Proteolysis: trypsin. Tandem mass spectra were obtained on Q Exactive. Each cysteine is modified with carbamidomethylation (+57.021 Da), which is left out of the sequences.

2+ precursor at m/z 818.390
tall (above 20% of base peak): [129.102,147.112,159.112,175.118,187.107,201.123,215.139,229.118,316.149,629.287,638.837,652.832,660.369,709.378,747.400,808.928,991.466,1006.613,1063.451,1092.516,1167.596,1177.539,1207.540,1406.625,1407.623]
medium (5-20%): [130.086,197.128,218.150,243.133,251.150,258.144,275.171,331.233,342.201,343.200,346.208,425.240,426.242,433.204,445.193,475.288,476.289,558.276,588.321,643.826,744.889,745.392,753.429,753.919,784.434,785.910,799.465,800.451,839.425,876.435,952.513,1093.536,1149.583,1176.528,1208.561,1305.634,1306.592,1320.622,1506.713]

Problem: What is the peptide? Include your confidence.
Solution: SVELDTDESGGSLAQK
Probability correct: 0.99

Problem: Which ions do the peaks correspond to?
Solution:
129.10: y1-H2O
130.09: y1-NH3
147.11: y1
159.11: a2
187.11: b2
258.14: y2-NH3
275.17: y2
316.15: b3
342.20: internal VEL
346.21: y3
445.19: internal LDTD
660.37: y7
747.40: y8
876.44: y9
991.47: y10
1092.52: y11
1207.54: y12
1320.62: y13
Further peaks fit a co-eluting peptide: ELRDDPIINTHLAK, charge 2, m/z 817.95; its peaks: y2 218.15, b2 243.13, y3 331.23, b5 629.29, b7 839.43, b8 952.51, b10 1167.60